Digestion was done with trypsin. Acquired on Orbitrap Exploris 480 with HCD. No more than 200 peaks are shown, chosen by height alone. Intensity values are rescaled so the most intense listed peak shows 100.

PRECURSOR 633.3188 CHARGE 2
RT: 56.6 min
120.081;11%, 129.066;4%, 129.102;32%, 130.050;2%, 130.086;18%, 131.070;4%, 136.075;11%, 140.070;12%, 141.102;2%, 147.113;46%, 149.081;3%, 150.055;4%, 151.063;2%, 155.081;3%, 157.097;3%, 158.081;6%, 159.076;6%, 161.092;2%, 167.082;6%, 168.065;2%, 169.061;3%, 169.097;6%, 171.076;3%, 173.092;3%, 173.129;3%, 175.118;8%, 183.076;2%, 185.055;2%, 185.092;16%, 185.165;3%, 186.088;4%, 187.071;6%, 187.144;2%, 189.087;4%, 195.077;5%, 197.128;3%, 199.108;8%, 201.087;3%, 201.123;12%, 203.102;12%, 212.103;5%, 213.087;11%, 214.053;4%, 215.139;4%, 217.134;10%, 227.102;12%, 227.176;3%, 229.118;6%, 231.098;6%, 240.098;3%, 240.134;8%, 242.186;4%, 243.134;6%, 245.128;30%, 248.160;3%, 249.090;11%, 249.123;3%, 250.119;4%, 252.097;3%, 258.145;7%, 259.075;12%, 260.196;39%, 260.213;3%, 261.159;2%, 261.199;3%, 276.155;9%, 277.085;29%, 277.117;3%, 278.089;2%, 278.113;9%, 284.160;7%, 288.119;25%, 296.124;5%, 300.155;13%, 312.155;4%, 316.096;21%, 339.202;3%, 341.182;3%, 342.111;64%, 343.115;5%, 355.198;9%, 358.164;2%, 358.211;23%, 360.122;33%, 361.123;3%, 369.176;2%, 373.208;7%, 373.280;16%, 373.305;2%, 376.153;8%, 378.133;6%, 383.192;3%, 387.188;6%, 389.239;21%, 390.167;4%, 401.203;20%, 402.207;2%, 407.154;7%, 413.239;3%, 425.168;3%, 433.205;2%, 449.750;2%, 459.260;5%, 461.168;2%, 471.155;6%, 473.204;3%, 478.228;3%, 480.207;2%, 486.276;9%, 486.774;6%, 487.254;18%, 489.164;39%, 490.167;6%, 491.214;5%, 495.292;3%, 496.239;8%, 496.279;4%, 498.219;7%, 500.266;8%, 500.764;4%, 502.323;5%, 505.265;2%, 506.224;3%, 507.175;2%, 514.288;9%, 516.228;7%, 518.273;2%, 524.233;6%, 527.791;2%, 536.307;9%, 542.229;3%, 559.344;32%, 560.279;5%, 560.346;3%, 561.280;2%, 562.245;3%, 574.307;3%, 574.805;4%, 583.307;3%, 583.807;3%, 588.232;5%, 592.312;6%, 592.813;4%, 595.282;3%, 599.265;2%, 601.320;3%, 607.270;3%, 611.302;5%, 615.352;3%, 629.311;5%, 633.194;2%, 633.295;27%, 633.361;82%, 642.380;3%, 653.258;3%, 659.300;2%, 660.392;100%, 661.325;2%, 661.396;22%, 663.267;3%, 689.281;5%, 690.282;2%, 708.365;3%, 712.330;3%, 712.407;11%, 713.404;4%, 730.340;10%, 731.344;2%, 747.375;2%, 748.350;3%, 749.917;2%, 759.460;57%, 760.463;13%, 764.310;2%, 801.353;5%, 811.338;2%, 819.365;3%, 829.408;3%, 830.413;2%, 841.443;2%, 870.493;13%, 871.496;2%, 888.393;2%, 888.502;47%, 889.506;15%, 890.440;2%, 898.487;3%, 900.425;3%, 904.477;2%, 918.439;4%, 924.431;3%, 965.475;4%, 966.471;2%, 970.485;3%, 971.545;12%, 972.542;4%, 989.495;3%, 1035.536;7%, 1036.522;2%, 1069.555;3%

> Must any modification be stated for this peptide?
Yes. What should be reported: oxidation on M3.

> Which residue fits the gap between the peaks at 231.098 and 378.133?
With a residue mass of 147.035, methionine (M) with oxidation matches the gap of 147.035.

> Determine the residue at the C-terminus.
It is lysine (K).

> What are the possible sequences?
ETM(+15.99)EVTGEILK - very high, 99%

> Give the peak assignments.
147.113 y1, 260.196 y2, 373.280 y3, 502.323 y4, 559.344 y5, 660.392 y6, 759.460 y7, 888.502 y8, 1035.536 y9, 518.273 y9 2+, 231.098 b2, 378.133 b3, 507.175 b4, 764.310 b7, 129.102 y1-H2O, 130.086 y1-NH3, 242.186 y2-H2O, 642.380 y6-H2O, 870.493 y8-H2O, 971.545 y9-CH4SO, 486.276 y9-CH4SO 2+, 560.279 y10-NH3 2+, 213.087 b2-H2O, 360.122 b3-H2O, 489.164 b4-H2O, 588.232 b5-H2O, 689.281 b6-H2O, 203.102 a2, 601.320 precursor-CH4SO 2+, 159.076 TG internal, 169.061 GE-H2O internal, 173.129 VT-CO internal, 187.071 GE internal, 201.123 VT internal, 215.139 EI-CO internal, 227.176 IL internal, 229.118 EV internal, 240.134 VTG-H2O internal, 243.134 EI internal, 249.090 TM(+15.99) internal, 258.145 VTG internal, 259.075 M(+15.99)E-H2O internal, 277.085 M(+15.99)E internal, 288.119 TGE internal, 300.155 GEI internal, 376.153 M(+15.99)EV internal, 387.188 EVTG internal, 401.203 TGEI internal, 413.239 GEIL internal, 261.199 y2 iso1, 278.089 M(+15.99)E internal iso1, 361.123 b3-H2O iso1, 402.207 TGEI internal iso1, 486.774 y9-CH4SO 2+ iso1, 490.167 b4-H2O iso1, 560.346 y5 iso1, 661.396 y6 iso1, 690.282 b6-H2O iso1, 760.463 y7 iso1, 871.496 y8-H2O iso1, 889.506 y8 iso1, 972.542 y9-CH4SO iso1

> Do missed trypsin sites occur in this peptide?
No site was missed.

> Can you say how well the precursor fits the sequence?
Error in ppm: +0.8 (calculated m/z 633.3183).

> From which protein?
Uncharacterized protein (AXG93_3472s1210, A0A176WQB0), residues 36 to 46.

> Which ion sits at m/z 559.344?
The peak at m/z 559.344 is assigned to y5, which represents the last 5 residues (GEILK), charge 1+.